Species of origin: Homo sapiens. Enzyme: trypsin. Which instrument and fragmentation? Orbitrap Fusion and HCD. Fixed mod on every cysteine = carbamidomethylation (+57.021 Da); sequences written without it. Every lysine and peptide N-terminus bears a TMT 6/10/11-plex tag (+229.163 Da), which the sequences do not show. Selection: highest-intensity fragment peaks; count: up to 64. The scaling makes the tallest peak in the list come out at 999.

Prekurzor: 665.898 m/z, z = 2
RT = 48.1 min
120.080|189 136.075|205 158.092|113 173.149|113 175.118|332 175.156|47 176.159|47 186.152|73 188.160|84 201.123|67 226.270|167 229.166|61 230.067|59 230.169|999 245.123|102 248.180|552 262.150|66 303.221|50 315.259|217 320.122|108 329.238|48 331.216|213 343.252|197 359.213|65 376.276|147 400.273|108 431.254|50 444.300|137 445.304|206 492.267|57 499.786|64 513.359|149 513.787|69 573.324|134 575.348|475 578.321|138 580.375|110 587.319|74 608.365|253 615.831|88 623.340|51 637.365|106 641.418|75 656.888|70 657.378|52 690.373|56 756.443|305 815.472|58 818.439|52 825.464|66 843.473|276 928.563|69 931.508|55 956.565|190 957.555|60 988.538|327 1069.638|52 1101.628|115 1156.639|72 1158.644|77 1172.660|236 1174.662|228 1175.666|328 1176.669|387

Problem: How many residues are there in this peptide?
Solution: A total of 10 residues.

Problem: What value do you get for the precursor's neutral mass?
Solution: 1329.781 Da = 2 × (m/z − 1.00728).

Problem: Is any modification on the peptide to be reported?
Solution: No, nothing to report.

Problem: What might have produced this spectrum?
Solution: {"IGLQDSLLSR": "99%"}

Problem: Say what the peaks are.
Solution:
* 158.09 = y1-NH3
* 175.12 = y1
* 230.17 = tag ion
* 245.12 = y2-NH3
* 262.15 = y2
* 315.26 = a1
* 343.25 = b1
* 400.27 = b2
* 513.36 = b3
* 575.35 = y5
* 641.42 = b4
* 656.89 = prec-H2O²⁺
* 657.38 = prec-NH3²⁺
* 690.37 = y6
* 756.44 = b5
* 818.44 = y7
* 825.46 = b6-H2O
* 843.47 = b6
* 928.56 = a7
* 931.51 = y8
* 956.57 = b7
* 988.54 = y9
* 1069.64 = b8

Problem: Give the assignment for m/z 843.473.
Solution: m/z 843.473 is labelled b6, which refers to the first 6 residues (IGLQDS), charge 1+.

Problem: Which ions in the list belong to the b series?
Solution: b1, b2, b3, b4, b5, b6, b7 and b8.

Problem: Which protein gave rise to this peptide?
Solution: DNA replication licensing factor MCM3 (MCM3, P25205), residues 469 to 478.